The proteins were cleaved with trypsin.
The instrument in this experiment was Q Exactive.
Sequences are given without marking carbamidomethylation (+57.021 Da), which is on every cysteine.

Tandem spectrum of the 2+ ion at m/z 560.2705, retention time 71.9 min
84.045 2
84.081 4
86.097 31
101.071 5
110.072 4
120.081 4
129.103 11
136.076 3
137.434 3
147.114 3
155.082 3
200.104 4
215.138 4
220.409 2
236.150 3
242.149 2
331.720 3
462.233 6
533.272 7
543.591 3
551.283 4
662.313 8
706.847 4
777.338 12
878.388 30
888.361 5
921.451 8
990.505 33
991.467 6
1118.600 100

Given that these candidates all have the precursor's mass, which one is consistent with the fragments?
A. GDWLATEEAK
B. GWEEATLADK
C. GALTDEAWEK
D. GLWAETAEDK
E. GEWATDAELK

Select C (GALTDEAWEK). The number of matched b and y ions is 1 for A, 1 for B, 8 for C, 1 for D and 1 for E.

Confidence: 99%
Ions assigned: 86.10 L/I immonium, 878.39 y7, 777.34 y6, 129.10 y1-H2O, 662.31 y5, 533.27 y4, 462.23 y3, 991.47 y8, 101.07 a2, 84.08 K-NH3 immonium, 147.11 y1, 242.15 b3, 84.05 E-H2O immonium